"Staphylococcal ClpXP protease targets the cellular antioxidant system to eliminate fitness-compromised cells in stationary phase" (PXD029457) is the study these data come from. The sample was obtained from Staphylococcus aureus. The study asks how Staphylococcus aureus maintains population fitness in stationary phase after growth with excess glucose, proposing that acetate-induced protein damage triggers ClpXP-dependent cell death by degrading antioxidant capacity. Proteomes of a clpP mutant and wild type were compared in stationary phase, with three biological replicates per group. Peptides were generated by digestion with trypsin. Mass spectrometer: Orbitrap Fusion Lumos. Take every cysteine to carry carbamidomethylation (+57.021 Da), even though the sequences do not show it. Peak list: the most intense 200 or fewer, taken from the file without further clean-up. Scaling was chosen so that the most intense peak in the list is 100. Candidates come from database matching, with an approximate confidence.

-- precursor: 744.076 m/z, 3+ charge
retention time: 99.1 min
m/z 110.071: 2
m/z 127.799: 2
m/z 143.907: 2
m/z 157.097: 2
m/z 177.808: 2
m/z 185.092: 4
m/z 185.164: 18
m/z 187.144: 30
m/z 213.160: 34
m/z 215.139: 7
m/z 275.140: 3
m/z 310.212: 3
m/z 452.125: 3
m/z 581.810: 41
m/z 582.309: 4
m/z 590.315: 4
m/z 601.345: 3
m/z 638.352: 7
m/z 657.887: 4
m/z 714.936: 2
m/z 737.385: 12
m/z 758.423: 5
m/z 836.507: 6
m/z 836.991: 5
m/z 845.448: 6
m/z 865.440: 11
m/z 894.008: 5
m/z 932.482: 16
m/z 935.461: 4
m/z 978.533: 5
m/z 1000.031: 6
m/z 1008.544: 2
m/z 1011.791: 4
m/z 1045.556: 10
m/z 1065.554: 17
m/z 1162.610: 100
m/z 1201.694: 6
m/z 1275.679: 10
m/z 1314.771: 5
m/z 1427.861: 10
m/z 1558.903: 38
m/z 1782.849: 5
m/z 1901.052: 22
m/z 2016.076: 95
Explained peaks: nothing assigned
Rank 1: no peptide assigned
Seems to contain ions of: LVIPSIQFESNLK, charge 2, m/z 744.43; its peaks: b2 213.160, y5 590.315, y6 737.385, y7 865.440, y9 1065.554, y10 1162.610